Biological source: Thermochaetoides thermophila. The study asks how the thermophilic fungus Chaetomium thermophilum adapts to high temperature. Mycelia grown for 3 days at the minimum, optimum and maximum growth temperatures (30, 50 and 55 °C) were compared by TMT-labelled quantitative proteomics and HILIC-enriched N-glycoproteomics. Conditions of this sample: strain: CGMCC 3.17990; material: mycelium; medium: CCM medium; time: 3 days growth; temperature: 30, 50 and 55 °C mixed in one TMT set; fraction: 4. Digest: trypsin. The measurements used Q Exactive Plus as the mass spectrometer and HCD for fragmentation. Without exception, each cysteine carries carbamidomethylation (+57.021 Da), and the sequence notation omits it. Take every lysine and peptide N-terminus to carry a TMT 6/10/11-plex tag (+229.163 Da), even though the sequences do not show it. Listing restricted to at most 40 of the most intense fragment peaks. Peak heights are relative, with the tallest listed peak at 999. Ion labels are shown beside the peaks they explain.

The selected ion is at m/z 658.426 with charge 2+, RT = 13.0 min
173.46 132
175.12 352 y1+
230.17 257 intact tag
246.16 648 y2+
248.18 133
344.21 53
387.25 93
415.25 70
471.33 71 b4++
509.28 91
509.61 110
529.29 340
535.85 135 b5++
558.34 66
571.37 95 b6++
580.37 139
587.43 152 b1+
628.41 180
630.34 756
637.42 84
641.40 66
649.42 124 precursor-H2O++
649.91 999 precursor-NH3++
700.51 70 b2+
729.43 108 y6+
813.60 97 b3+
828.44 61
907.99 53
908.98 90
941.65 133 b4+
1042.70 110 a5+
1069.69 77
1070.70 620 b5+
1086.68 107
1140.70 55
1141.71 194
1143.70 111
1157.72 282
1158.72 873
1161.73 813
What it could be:
1) KLLQEAR	confident
Modified residues: only the fixed ones
Calculated mass: 1314.8389 Da
Intensity explained: 44%
Backbone bonds with an ion: 6 of 6
Protein: Methylenetetrahydrofolate dehydrogenase [NAD(+)] (CTHT_0009210, G0S093)
Protein positions: 25-31
Taxon: Chaetomium thermophilum
Residues the ladder does not order: none